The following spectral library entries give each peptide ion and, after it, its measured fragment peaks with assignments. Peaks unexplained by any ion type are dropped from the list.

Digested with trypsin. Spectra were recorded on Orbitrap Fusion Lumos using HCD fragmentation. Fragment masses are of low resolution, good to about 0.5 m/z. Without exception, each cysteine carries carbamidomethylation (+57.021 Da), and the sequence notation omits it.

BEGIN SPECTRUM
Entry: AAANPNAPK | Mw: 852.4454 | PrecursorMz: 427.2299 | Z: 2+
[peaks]
[186.14] 142 [a3]
[214.19] 104 [b3]
[226.15] 161 [y2-H2O]
[244.19] 301 [y2]
[263.79] 138 [y5++]
[310.21] 38 [b4-H2O]
[311.17] 58 [b4-NH3]
[315.29] 133 [y3]
[328.25] 44 [b4]
[397.28] 130 [a5]
[412.26] 33 [y4-NH3]
[429.24] 170 [y4]
[430.23] 41 [y4 13C]
[509.32] 103 [y5-NH3]
[510.30] 38 [y5-NH3 13C]
[526.35] 999 [y5]
[527.29] 345 [y5 13C]
[539.30] 33 [b6]
[592.31] 34 [b7-H2O]
[593.29] 40 [b7-NH3]
[610.35] 264 [b7]
[611.34] 82 [b7 13C]
[623.33] 65 [y6-NH3]
[624.35] 30 [y6-NH3 13C]
[640.42] 338 [y6]
[641.41] 133 [y6 13C]
[694.39] 51 [y7-NH3]
[695.47] 24 [y7-NH3 13C]
[711.45] 618 [y7]
[712.39] 271 [y7 13C]
[782.45] 111 [y8]
[783.46] 57 [y8 13C]
END SPECTRUM
Reliability: very high, 99%

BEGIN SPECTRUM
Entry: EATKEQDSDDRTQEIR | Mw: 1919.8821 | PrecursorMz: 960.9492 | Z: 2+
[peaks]
[175.14] 92 [y1]
[288.23] 179 [y2]
[541.30] 54 [b5-H2O]
[545.35] 18 [y4]
[559.28] 43 [b5]
[560.42] 91 [y9++ or b10++]
[646.45] 55 [y5]
[647.42] 24 [y5 13C]
[682.04] 72 [y11++]
[687.42] 27 [b6]
[746.65] 26 [y12++]
[784.46] 36 [b7-H2O]
[802.45] 203 [b7 or y6]
[810.54] 30 [y13++]
[896.72] 130 [y15++]
[899.60] 25 [y7-H2O]
[900.58] 33 [y7-NH3]
[901.49] 16 [y7-NH3 13C]
[917.57] 98 [y7]
[918.51] 47 [y7 13C]
[952.26] 999 [precursor-H2O++]
[1004.51] 49 [b9]
[1005.51] 22 [b9 13C]
[1101.50] 46 [b10-H2O]
[1119.57] 131 [b10 or y9]
[1275.62] 18 [b11]
[1345.60] 36 [y11-NH3]
[1474.68] 25 [y12-NH3]
[1615.81] 16 [b14-H2O]
[1633.80] 91 [b14]
[1634.83] 109 [b14 13C]
[1746.83] 41 [b15]
[1747.90] 30 [b15 13C]
END SPECTRUM
Reliability: very high, 99%

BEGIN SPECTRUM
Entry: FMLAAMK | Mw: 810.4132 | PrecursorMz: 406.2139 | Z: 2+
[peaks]
[251.15] 831 [a2]
[278.24] 353 [y2]
[279.18] 230 [b2]
[349.20] 340 [y3]
[350.23] 63 [y3 13C]
[420.27] 384 [y4]
[421.23] 106 [y4 13C]
[533.34] 999 [y5]
[664.43] 518 [y6]
[665.40] 202 [b6]
END SPECTRUM
Reliability: very high, 99%

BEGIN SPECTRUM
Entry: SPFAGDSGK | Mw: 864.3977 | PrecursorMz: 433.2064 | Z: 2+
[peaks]
[157.09] 445 [a2]
[185.18] 251 [b2]
[204.14] 101 [y2]
[273.18] 21 [y3-H2O]
[291.19] 375 [y3]
[314.17] 70 [b3-H2O]
[332.20] 110 [b3]
[388.21] 46 [y4-H2O]
[389.89] 641 [y8++]
[403.25] 50 [b4]
[406.25] 70 [y4]
[445.28] 34 [y5-H2O]
[463.29] 419 [y5]
[464.23] 98 [y5 13C]
[516.32] 39 [y6-H2O]
[534.31] 916 [y6]
[535.32] 241 [y6 13C]
[575.28] 22 [b6]
[663.41] 46 [y7-H2O]
[681.38] 999 [y7]
[682.36] 454 [y7 13C]
[778.45] 77 [y8]
[779.45] 36 [y8 13C]
END SPECTRUM
Reliability: very high, 99%

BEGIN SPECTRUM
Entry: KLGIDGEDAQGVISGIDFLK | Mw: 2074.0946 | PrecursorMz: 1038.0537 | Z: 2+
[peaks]
[260.24] 207 [y2]
[407.32] 252 [y3]
[510.31] 289 [b5-NH3]
[522.33] 205 [y4]
[527.32] 458 [b5]
[528.24] 178 [b5 13C]
[692.39] 306 [y6]
[713.46] 241 [b7]
[779.55] 350 [y7]
[780.50] 219 [y7 13C]
[828.52] 296 [b8]
[829.48] 191 [b8 13C]
[875.54] 181 [y8-NH3]
[892.52] 293 [y8]
[1027.53] 216 [b10]
[1028.86] 999 [precursor-H2O++]
[1048.68] 251 [y10]
[1183.58] 251 [b12]
[1247.74] 335 [y12]
[1248.73] 175 [y12 13C]
[1296.75] 293 [b13]
[1362.88] 185 [y13]
[1548.85] 522 [y15]
[1549.90] 237 [y15 13C]
[1663.84] 913 [y16]
[1664.90] 189 [y16 13C]
END SPECTRUM
Reliability: very high, 99%

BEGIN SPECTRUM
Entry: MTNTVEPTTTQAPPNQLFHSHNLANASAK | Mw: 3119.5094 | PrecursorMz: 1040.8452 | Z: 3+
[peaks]
[233.09] 42 [b2]
[347.14] 44 [b3]
[376.34] 40 [y4]
[430.23] 156 [b4-H2O]
[448.24] 138 [b4]
[490.32] 44 [y5]
[529.26] 205 [b5-H2O]
[547.29] 58 [b5]
[561.30] 44 [y6]
[658.30] 86 [b6-H2O]
[659.37] 93 [b6-NH3]
[676.33] 74 [b6]
[788.62] 44 [y8]
[908.52] 39 [y9-NH3]
[923.82] 999 [y17++]
[925.44] 45 [y9]
[958.64] 249 [b9-NH3 or y18++]
[1012.50] 50 [y10]
[1023.41] 229 [y19++]
[1073.73] 120 [y20++]
[1124.25] 86 [y21++]
[1149.76] 98 [y11]
[1150.81] 54 [y11 13C]
[1174.80] 47 [y22++]
[1223.41] 773 [y23++]
[1224.14] 254 [b22++]
[1287.86] 207 [y24++]
[1296.59] 75 [y12]
[1297.75] 53 [y12 13C]
[1337.35] 78 [y25++]
[1748.94] 74 [y16]
[1750.02] 56 [y16 13C]
[1846.00] 374 [y17]
[1847.05] 280 [y17 13C]
[1917.08] 66 [y18]
[1918.10] 66 [y18 13C]
END SPECTRUM
Reliability: very high, 99%